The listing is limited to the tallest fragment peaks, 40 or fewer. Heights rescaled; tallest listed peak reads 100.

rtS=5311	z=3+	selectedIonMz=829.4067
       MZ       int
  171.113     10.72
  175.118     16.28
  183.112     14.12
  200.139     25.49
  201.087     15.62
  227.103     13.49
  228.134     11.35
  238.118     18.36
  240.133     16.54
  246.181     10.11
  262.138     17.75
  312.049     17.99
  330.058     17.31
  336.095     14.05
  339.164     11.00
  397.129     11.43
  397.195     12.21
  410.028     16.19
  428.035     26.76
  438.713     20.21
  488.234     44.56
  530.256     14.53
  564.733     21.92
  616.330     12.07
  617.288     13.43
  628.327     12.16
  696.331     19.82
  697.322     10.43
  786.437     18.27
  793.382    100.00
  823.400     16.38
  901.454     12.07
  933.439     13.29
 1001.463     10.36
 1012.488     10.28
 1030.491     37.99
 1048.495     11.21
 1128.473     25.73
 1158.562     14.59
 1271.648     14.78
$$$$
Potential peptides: {"QVEKNDEDQKIEQDGIKPEDK selected as M+1": "toss-up, 50%", "QVEKNDEDQ(+0.98)KIEQDGIKPEDK": "long shot, 20%", "QVEKN(+0.98)DEDQKIEQDGIKPEDK": "long shot, 10%"}
Protein's organism: Macaca mulatta
Assignments for the first candidate: a(2) at 200.139; b(2) at 228.134; y(2) at 262.138; b(3)-18 at 339.164; y(4) at 488.234; y(5) at 616.330; b(6)-18 at 696.331; b(6)-17 at 697.322; y(7) at 786.437; parent-17^3 at 823.400; y(8) at 901.454; y(9)-17 at 1012.488; y(10) at 1158.562; y(11) at 1271.648

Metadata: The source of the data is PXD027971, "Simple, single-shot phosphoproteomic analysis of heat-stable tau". Species in the dataset: Macaca mulatta and Rattus norvegicus. Sample details: material: dorsolateral prefrontal cortex; time: 28.6 years of age; age group: aged; extract: heat-stable fraction, TiO2 phosphopeptide enrichment. Digestion enzyme: trypsin. MS instrument: Q Exactive.